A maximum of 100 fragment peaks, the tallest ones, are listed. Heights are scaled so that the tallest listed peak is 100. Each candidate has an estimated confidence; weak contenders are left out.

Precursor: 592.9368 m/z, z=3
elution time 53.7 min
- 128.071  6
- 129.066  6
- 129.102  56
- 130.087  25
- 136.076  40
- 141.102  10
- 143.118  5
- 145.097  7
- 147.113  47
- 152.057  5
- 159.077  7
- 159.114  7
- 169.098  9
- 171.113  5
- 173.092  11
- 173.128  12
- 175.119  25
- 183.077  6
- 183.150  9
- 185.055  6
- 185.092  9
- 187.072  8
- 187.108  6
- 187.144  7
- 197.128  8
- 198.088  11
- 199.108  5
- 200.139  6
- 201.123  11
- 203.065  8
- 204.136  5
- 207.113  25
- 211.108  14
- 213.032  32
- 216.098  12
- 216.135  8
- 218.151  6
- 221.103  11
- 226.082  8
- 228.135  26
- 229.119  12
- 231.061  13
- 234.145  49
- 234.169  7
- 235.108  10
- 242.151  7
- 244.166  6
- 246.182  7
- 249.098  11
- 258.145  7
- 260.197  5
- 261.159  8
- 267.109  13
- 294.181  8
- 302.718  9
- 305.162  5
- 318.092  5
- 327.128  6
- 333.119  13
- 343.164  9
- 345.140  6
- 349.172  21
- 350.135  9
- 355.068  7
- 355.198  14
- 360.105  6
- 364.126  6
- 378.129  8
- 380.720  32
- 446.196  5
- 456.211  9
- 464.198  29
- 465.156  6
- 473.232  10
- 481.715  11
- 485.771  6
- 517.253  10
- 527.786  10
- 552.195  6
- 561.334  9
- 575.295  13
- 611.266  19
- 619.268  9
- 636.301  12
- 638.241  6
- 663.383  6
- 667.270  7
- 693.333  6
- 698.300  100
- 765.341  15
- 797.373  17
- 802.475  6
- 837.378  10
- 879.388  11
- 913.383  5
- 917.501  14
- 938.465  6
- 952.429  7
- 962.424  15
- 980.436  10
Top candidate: KTENYENTVSFDDSK
Chance of being right: 99%
Modifications: none
Calculated mass: 1775.7850 Da
Precursor error: +2.0 ppm
Intensity explained: 44%
Bond coverage: 11 of 14
Protein: Putative rRNA methyltransferase (CELE_H06I04.3, Q9N5N9)
Protein positions: 523-537
Taxon: Caenorhabditis elegans
Order taken from the database: K1-N4
Matched peaks:
129.102: y(1)-H2O
130.087: y(1)-NH3
136.076: Y immonium
147.113: y(1)
216.135: y(2)-H2O
234.145: y(2)
318.092: int. DDS
327.128: int. TEN-H2O
345.140: int. TEN
349.172: y(3)
350.135: int. SFD
378.129: int. FDD
456.211: b(4)-NH3
464.198: y(4)
473.232: b(4)
481.715: b(8)-H2O^2
611.266: y(5)
619.268: b(5)-NH3
636.301: b(5)
698.300: y(6)
765.341: b(6)
797.373: y(7)
879.388: b(7)
962.424: b(8)-H2O
980.436: b(8)

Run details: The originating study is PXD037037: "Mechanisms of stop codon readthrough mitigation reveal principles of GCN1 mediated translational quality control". Species in the dataset: Caenorhabditis elegans and Homo sapiens. The peptides result from digestion with trypsin. MS2 spectra: HCD, acquired on Q Exactive HF.